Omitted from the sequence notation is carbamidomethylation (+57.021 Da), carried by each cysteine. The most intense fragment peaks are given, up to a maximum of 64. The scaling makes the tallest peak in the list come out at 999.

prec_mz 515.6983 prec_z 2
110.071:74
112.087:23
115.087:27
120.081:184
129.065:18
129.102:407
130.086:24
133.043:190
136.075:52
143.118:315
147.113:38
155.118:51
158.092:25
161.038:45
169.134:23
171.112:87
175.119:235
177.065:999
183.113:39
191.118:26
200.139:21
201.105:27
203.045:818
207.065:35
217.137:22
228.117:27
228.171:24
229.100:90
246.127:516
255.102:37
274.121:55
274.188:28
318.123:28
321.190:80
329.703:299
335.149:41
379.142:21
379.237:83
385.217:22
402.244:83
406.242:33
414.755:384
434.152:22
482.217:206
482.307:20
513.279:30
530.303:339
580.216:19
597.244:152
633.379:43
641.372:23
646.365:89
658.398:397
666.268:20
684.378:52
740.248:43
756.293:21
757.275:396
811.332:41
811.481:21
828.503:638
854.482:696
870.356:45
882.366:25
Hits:
  CLCDFCR [99%]
Mods: only the fixed ones
Molecular formula: C40H63N13O13S3
Calculated mass: 1029.3830 Da
Precursor error: -1.0 ppm
Cleavages seen: 6 of 6
Residues whose order the peaks leave open: none
Peaks accounted for:
246.127,a2
757.275,y5
175.119,y1
482.217,y3
133.043,a1
120.081,imm F
597.244,y4
274.121,b2
870.356,y6
740.248,y5-NH3
335.149,y2
318.123,y2-NH3
158.092,y1-NH3
112.087,imm R-NH3
434.152,b3
379.142,y5 2+
580.216,y4-NH3

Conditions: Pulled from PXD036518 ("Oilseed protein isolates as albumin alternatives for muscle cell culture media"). Sample conditions: organism: Brassica napus; material: rapeseed protein isolate; extract: alkaline extraction, acid precipitation, soluble at pH 7.2, ultrafiltration 3 kDa. For digestion, trypsin was used. Instrument: Orbitrap Exploris 480; fragmentation: HCD.